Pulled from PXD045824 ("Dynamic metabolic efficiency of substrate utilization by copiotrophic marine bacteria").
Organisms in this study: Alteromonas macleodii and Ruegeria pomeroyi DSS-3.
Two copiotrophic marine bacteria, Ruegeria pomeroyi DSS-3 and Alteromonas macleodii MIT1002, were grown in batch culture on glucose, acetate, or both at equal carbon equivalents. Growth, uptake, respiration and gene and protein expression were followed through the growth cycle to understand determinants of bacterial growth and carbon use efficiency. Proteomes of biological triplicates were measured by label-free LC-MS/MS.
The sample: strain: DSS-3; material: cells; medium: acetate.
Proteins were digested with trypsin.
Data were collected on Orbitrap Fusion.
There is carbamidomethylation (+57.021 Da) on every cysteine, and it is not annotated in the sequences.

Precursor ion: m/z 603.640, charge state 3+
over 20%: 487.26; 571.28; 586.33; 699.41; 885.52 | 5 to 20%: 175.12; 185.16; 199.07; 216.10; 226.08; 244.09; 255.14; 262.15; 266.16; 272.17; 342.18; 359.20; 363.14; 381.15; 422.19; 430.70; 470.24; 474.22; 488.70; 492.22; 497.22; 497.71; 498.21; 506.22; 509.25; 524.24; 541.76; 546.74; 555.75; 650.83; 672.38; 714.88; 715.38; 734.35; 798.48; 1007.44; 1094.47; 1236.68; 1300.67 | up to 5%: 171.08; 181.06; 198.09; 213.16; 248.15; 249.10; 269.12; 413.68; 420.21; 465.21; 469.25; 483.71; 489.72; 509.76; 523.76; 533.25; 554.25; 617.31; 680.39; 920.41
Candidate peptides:
* NEHKPGNM[Oxidation]SVLVQSPR - 98%
Mods: oxidation on M8; Molecular formula: C75H125N25O25S; Monoisotopic mass: 1807.8999 Da; Explained intensity: 70%; Bond coverage: 11 of 15; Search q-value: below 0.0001; Source protein: Crotonyl-CoA reductase (ccrA, Q5LXF6); Residues: 399-414; Taxon: Ruegeria pomeroyi; Measured neutral mass: 1807.898 Da
Identified fragments: 175.12 -> y1; 185.16 -> int VL-CO; 213.16 -> int VL; 216.10 -> a2; 226.08 -> b2-H2O; 244.09 -> b2; 255.14 -> y2-NH3; 266.16 -> int HK; 269.12 -> int PGN; 272.17 -> y2; 342.18 -> y3-NH3; 359.20 -> y3; 363.14 -> b3-H2O; 381.15 -> b3; 469.25 -> y4-H2O; 470.24 -> y4-NH3; 487.26 -> y4; 492.22 -> b4-NH3; 497.22 -> b9-H2O(2+); 497.71 -> b9-NH3(2+); 498.21 -> b9-NH3(2+) 13C; 506.22 -> b9(2+); 509.25 -> b4; 555.75 -> b10(2+); 586.33 -> y5; 650.83 -> y12(2+); 699.41 -> y6; 714.88 -> y13(2+); 715.38 -> y13(2+) 13C; 798.48 -> y7; 885.52 -> y8; 1236.68 -> y12-CH4SO; 1300.67 -> y12
Another precursor seems to contribute: ISSGEYPPDSR/2 at m/z 604.28, with 262.15 -> y2; 571.28 -> y5; 734.35 -> y6; 920.41 -> y8; 1007.44 -> y9; 1094.47 -> y10